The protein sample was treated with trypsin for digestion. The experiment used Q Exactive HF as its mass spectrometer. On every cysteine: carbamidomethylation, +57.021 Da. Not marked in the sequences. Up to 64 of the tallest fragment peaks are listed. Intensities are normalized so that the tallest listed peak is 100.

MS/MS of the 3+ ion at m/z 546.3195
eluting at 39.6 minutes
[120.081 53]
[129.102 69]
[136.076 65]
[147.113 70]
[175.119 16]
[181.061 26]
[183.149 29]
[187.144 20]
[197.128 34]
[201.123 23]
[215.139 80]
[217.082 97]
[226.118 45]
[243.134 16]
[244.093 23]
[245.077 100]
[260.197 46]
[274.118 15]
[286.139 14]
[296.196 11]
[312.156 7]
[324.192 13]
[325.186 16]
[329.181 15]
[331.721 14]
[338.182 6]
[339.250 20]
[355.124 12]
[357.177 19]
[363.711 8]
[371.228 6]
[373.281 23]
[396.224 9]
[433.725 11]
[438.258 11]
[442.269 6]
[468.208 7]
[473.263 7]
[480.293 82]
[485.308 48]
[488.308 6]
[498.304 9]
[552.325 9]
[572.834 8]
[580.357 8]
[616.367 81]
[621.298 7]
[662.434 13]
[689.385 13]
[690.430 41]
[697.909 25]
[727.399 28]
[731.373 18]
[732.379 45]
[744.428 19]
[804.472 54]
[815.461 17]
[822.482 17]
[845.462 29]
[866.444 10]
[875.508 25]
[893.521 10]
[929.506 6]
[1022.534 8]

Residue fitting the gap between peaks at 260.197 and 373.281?
The separation is 113.084, consistent with leucine or isoleucine (L/I) at residue mass 113.084.

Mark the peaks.
m/z 147.113: y1
m/z 260.197: y2
m/z 373.281: y3
m/z 187.144: y3(2+)
m/z 488.308: y4
m/z 616.367: y6
m/z 744.428: y7
m/z 815.461: y8
m/z 929.506: y9
m/z 697.909: y13(2+)
m/z 243.134: b2
m/z 498.304: b4
m/z 822.482: b7
m/z 893.521: b8
m/z 129.102: y1-H2O
m/z 727.399: y7-NH3
m/z 363.711: y7-H2O(2+)
m/z 324.192: b3-H2O
m/z 480.293: b4-H2O
m/z 690.430: b6-H2O
m/z 804.472: b7-H2O
m/z 875.508: b8-H2O
m/z 438.258: b8-H2O(2+)
m/z 215.139: a2
m/z 244.093: AGD internal
m/z 286.139: GDL internal
m/z 325.186: PIN internal
m/z 357.177: AGDL internal
m/z 396.224: PINA internal

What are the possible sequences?
ELVRPINAQAGDLLK
Match confidence: 99%

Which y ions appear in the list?
y1, y2, y3, y4, y6, y7, y8, y9 and y13.

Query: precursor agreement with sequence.
Theoretical m/z = 546.3175, thus error = +3.6 ppm.